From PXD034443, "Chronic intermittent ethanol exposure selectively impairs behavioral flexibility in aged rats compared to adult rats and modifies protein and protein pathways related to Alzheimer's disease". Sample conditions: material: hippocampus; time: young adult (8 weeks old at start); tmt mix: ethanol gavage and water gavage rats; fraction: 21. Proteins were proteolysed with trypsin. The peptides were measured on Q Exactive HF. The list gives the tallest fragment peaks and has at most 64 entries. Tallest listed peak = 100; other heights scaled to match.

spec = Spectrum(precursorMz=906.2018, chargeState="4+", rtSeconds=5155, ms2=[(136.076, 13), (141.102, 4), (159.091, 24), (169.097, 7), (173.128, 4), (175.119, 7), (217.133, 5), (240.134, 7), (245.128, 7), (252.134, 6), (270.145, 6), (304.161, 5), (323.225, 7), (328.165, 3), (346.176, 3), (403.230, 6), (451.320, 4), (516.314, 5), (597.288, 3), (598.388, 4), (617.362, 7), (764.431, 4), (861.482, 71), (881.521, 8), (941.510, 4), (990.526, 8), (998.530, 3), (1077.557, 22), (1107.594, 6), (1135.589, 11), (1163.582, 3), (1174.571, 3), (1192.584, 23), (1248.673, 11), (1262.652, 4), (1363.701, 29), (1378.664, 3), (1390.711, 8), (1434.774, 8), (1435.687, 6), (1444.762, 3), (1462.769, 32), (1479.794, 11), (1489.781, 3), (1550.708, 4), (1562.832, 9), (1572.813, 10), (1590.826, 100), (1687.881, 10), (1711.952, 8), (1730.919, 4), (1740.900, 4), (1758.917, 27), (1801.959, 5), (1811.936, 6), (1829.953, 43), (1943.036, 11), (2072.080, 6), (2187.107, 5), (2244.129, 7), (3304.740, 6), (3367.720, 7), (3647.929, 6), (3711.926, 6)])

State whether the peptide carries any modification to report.
Yes, report a TMTpro tag on the N-terminus and carbamidomethylation on C3.

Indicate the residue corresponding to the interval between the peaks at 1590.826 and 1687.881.
The separation is 97.055, consistent with proline (P) at residue mass 97.053.

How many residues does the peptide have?
It has 29 residues.

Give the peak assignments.
175.119 y1+ +R
304.161 y2+ +E
403.230 y3+ +V
516.314 y4+ +L
617.362 y5+ +T
764.431 y6+ +F
861.482 y7+ +P
990.526 y8+ +E
1077.557 y9+ +S
1192.584 y10+ +D
1378.664 y11+ +W
1435.687 y12+ +G
1550.708 y13+ +D
941.510 b5+
998.530 b6+ +G
1135.589 b7+ +H
1248.673 b8+ +L
1363.701 b9+ +D
1462.769 b10+ +V
1590.826 b11+ +Q
1687.881 b12+ +P
1758.917 b13+ +A
1829.953 b14+ +A
1943.036 b15+ +L
2072.080 b16+ +E
2187.107 b17+ +D
2244.129 b18+ +G
1174.571 y10-H2O+
1444.762 b10-H2O+
1572.813 b11-H2O+
1740.900 b13-H2O+
1811.936 b14-H2O+
1107.594 a7+
1434.774 a10+
1562.832 a11+
1730.919 a13+
1801.959 a14+
141.102 internal-PA-CO
169.097 internal-PA
217.133 internal-PF-CO
240.134 internal-PAA
245.128 internal-PF
328.165 internal-PFT-H2O
346.176 internal-PFT
597.288 internal-PAALED
136.076 imm Y
159.091 imm W

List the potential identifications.
(+304.21)-TVC(+57.02)IYGHLDVQPAALEDGWDSEPFTLVER
Probability correct: 99%
Also possible: nothing close

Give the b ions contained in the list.
b5, b6, b7, b8, b9, b10, b11, b12, b13, b14, b15, b16, b17 and b18.

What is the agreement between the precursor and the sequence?
Error 0.0 ppm vs. calculated m/z 906.2018.